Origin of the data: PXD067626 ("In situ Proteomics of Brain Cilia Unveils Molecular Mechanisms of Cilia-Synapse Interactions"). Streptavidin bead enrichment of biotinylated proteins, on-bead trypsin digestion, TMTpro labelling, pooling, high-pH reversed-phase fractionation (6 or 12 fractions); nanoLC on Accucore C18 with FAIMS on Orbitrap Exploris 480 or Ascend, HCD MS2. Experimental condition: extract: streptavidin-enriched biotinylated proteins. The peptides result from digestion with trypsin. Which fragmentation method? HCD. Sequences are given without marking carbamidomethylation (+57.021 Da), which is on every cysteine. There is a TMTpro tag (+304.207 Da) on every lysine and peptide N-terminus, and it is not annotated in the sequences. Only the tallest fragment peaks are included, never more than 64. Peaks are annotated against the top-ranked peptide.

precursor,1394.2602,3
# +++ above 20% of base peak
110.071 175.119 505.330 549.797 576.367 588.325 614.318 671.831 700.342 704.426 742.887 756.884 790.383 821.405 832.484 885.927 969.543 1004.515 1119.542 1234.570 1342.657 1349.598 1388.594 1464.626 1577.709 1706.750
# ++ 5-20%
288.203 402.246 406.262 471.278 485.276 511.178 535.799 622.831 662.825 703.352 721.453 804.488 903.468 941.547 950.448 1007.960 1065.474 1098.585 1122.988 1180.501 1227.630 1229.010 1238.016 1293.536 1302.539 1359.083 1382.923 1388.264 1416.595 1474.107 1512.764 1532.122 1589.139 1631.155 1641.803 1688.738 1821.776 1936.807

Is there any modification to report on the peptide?
No reportable modification.

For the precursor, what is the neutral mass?
Evaluating 3 × (m/z − 1.00728) gives 4179.759 Da.

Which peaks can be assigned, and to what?
175.12 -> y1 +R; 288.20 -> y2 +L; 402.25 -> y3 +N; 588.33 -> y4 +W; 703.35 -> y5 +D; 790.38 -> y6 +S; 903.47 -> y7 +I; 1004.52 -> y8 +T; 1119.54 -> y9 +D; 1234.57 -> y10 +D; 1349.60 -> y11 +D; 1464.63 -> y12 +D; 1577.71 -> y13 +I; 1706.75 -> y14 +E; 1821.78 -> y15 +D; 1936.81 -> y16 +D; 406.26 -> b1 +T; 505.33 -> b2 +V; 576.37 -> b3 +A; 704.43 -> b4 +Q; 832.48 -> b5 +Q; 969.54 -> b6 +H; 485.28 -> b6(2+); 1098.59 -> b7 +E; 549.80 -> b7(2+); 1227.63 -> b8 +E; 614.32 -> b8(2+); 1342.66 -> b9 +D; 671.83 -> b9(2+); 700.34 -> b10(2+) +G; 1512.76 -> b11 +I; 756.88 -> b11(2+); 1641.80 -> b12 +E; 821.41 -> b12(2+); 885.93 -> b13(2+) +E; 950.45 -> b14(2+) +E; 1007.96 -> b15(2+) +D; 1065.47 -> b16(2+) +D; 1122.99 -> b17(2+) +D; 1180.50 -> b18(2+) +D; 1238.02 -> b19(2+) +D; 1302.54 -> b20(2+) +E; 1359.08 -> b21(2+) +I; 1416.60 -> b22(2+) +D; 1474.11 -> b23(2+) +D; 1589.14 -> b25(2+) +DD; 1688.74 -> y14-H2O; 662.83 -> b9-H2O(2+); 1229.01 -> b19-H2O(2+); 1293.54 -> b20-H2O(2+); 1631.16 -> b26-NH3(2+); 804.49 -> a5; 941.55 -> a6; 1388.26 -> p-H2O(3+); 1388.59 -> p-NH3(3+); 511.18 -> internal-HEED; 110.07 -> imm H

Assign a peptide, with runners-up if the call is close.
1. TVAQQHEEDGIEEEDDDDDEIDDDDTISDWNLR, 99%

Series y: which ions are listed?
y1, y2, y3, y4, y5, y6, y7, y8, y9, y10, y11, y12, y13, y14, y15 and y16.

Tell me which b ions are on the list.
b1, b2, b3, b4, b5, b6, b7, b8, b9, b10, b11, b12, b13, b14, b15, b16, b17, b18, b19, b20, b21, b22, b23 and b25.

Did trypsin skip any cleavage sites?
No missed sites.

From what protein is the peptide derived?
Transportin-1 (Tnpo1, Q8BFY9), residues 352 to 384.